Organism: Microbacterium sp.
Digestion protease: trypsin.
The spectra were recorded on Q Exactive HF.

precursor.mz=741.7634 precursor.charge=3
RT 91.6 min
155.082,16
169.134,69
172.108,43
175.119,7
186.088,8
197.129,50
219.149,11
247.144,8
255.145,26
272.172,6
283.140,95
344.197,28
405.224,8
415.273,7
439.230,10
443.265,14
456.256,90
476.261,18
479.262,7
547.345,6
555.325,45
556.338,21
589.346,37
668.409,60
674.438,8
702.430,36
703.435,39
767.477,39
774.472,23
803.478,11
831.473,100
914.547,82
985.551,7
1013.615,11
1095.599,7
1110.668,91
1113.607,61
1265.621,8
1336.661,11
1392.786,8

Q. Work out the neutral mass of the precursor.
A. Using (m/z − 1.00728) × 3, the mass is 2222.268 Da.

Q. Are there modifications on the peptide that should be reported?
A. No modifications to list.

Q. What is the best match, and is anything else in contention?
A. HGPIALIEPGQPVFVLVPSPR
Estimated confidence: 0.99

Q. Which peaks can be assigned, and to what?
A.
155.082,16 [internal GP]
169.134,69 [internal PV-CO]
172.108,43 [?]
175.119,7 [y1]
186.088,8 [internal GQ]
197.129,50 [internal PV]
219.149,11 [internal VF-CO]
247.144,8 [internal VF]
255.145,26 [y2-NH3]
272.172,6 [y2]
283.140,95 [internal PGQ]
344.197,28 [internal PVF]
405.224,8 [b4]
415.273,7 [?]
439.230,10 [y4-NH3]
443.265,14 [internal PVFV]
456.256,90 [y4]
476.261,18 [b5]
479.262,7 [internal PGQPV]
547.345,6 [?]
555.325,45 [y5]
556.338,21 [?]
589.346,37 [b6]
668.409,60 [y6]
674.438,8 [a7]
702.430,36 [b7]
703.435,39 [?]
767.477,39 [y7]
774.472,23 [?]
803.478,11 [a8]
831.473,100 [b8]
914.547,82 [y8]
985.551,7 [b10]
1013.615,11 [y9]
1095.599,7 [b11-H2O]
1110.668,91 [y10]
1113.607,61 [b11]
1265.621,8 [?]
1336.661,11 [?]
1392.786,8 [?]

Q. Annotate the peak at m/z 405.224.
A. m/z 405.224 is assigned as b4, that is, the first 4 residues (HGPI), charge 1+.

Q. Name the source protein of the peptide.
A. Glutamine--fructose-6-phosphate transaminase (Isomerizing) (glmS, A0ACD4B807, Microbacterium maritypicum), residues 507 to 527.

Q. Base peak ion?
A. m/z 831.473: b8, the first 8 residues (HGPIALIE), charge 1+.

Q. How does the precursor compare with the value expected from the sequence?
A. m/z (calc) = 741.7598; error = +4.9 ppm.